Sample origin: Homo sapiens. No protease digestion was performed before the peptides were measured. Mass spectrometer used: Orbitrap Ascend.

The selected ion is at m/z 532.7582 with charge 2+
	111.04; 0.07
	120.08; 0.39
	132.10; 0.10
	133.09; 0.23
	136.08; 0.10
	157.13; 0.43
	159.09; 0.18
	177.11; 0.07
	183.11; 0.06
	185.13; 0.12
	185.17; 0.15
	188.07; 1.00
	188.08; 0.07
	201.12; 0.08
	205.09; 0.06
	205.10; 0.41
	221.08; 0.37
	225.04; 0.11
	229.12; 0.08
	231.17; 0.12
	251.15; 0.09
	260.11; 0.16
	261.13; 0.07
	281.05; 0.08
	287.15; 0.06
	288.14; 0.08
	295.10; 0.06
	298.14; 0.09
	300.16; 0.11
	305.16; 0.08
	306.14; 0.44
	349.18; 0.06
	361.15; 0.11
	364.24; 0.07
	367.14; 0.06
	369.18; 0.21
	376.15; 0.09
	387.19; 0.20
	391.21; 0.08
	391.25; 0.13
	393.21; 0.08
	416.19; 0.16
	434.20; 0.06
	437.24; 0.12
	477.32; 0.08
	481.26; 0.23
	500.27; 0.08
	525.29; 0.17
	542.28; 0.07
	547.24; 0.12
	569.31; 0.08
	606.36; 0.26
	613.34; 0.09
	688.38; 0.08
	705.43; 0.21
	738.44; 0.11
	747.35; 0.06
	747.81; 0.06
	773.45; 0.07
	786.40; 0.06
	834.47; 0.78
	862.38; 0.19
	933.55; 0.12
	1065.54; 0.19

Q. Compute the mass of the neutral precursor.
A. 1063.502 Da, where the mass equals 2 times (m/z − 1.00728).

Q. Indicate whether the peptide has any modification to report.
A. Modifications to report: none.

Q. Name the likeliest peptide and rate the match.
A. ALDSIMQTW (confidence 0.99)

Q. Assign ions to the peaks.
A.
- 306.14: y2
- 157.13: a2
- 205.10: y1
- 369.18: b4-H2O
- 387.19: b4
- 862.38: y7-H2O
- 159.09: Imm-W
- 416.19: y3-H2O
- 185.13: b2
- 547.24: y4-H2O
- 361.15: internal-MQT
- 300.16: b3
- 500.27: b5
- 288.14: y2-H2O
- 747.35: y6-H2O
- 434.20: y3